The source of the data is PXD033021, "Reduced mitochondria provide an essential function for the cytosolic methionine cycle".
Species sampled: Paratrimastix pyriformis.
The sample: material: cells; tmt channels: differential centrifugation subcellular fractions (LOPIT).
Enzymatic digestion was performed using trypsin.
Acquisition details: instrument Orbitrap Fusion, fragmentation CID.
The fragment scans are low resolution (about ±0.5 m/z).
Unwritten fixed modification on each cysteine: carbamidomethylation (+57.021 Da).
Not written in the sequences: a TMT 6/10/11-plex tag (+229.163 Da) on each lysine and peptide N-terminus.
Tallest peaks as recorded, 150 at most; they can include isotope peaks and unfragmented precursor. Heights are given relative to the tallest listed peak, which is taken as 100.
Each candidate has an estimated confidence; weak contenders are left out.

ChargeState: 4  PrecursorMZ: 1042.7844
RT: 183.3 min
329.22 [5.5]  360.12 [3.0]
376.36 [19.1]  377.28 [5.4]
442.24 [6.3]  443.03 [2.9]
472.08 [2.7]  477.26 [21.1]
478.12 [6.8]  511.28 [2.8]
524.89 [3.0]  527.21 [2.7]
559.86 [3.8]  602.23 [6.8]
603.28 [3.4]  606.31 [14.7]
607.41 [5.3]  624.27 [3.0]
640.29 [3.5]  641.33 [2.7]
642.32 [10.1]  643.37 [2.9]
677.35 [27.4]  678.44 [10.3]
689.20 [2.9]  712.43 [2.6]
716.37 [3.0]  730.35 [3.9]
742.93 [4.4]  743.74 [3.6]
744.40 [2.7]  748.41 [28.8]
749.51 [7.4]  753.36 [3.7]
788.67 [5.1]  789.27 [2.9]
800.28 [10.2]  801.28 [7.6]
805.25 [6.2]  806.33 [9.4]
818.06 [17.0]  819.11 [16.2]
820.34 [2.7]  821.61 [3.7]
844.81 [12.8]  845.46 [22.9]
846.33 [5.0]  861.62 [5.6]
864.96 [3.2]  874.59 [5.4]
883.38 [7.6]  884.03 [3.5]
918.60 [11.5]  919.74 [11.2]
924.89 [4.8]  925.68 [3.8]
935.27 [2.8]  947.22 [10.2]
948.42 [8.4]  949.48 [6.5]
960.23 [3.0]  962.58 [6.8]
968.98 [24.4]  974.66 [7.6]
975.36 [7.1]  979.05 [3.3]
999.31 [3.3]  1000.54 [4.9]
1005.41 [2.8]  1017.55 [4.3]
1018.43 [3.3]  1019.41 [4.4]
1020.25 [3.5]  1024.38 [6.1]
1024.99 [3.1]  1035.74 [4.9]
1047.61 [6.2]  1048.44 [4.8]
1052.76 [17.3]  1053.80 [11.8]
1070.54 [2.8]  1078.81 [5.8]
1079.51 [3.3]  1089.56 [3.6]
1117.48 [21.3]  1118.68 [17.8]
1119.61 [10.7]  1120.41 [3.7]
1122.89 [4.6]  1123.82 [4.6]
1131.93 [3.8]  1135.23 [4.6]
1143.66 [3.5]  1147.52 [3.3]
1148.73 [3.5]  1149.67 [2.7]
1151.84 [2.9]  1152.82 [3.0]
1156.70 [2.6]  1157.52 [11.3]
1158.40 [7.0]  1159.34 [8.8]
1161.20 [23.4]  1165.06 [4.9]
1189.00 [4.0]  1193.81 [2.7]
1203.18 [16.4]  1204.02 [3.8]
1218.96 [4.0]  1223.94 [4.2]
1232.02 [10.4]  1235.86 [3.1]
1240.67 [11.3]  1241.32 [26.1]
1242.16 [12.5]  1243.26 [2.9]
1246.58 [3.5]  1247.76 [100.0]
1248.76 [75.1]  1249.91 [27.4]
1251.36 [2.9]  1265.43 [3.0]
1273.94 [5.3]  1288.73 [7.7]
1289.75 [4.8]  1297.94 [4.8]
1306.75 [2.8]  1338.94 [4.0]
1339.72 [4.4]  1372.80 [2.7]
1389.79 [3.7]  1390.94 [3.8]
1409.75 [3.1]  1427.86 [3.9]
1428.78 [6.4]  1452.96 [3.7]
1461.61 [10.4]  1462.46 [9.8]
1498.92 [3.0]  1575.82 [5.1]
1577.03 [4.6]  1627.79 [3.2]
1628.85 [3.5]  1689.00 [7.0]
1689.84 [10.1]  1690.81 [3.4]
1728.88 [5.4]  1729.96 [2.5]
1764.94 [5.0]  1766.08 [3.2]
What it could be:
#1 LEGLYLEAEPCAICSEPEIPFDVASLSSIAAETK - 99%
Mods: only the fixed ones; Chemical formula: C179[13C]8H297N39[15N]2O61S2; Error: +0.9 ppm; Source protein: Auxin transport protein BIG (PAPYR_8637, A0ABQ8UET3); Measured neutral mass: 4167.108 Da; Order taken from the database: L1-L4, Y5-L6, A8-E9, P10-A12, C14-S15, P17-I19, P20-V23
Marked peaks: y1 376.36, y1 iso1 377.28, y2 477.26, y2 iso1 478.12, y3 606.31, y3 iso1 607.41, b4 642.32, b4 iso1 643.37, y4 677.35, y4 iso1 678.44, y5 748.41, y5 iso1 749.51, y6 861.62, b6 918.60, y8 1035.74, b7 1047.61, b7 iso1 1048.44, y18++ 1052.76, y19++ 1117.48, y9 1148.73, y9 iso1 1149.67, y10 1235.86, y21++ 1240.67, b9 1247.76, b9 iso1 1248.76, y11 1306.75, y25++ 1461.61, b12 1575.82, b13 1689.00, y15 1764.94, y15 iso1 1766.08